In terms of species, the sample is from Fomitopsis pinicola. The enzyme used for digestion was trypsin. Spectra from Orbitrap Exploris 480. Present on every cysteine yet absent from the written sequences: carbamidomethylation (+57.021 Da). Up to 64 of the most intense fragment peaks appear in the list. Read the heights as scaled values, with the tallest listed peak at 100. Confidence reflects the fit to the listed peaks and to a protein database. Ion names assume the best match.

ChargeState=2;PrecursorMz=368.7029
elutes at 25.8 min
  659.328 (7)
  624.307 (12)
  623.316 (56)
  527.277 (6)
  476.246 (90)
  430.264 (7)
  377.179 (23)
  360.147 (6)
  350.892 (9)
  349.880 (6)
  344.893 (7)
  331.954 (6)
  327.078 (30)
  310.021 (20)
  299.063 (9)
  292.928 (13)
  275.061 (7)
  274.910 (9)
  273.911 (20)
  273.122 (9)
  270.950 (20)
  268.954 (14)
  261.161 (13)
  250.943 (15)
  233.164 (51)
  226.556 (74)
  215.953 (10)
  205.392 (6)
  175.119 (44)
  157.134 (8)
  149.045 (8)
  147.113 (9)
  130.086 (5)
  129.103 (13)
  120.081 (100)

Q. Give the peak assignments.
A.
mz,ion
120.081,imm F
476.246,b5
623.316,y6
233.164,a2
129.103,y1-H2O
261.161,b2
147.113,y1
130.086,y1-NH3

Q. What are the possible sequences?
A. LFSGANK
ID confidence: 95%

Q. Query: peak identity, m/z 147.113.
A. It is y1 at m/z 147.113: the last residue (K), charge 1+.

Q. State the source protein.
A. PLP-dependent transferase (DAEQUDRAFT_724046, A0A165S4P2, Daedalea quercina), residues 85 to 91.

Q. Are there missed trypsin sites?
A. Missed cleavages: none.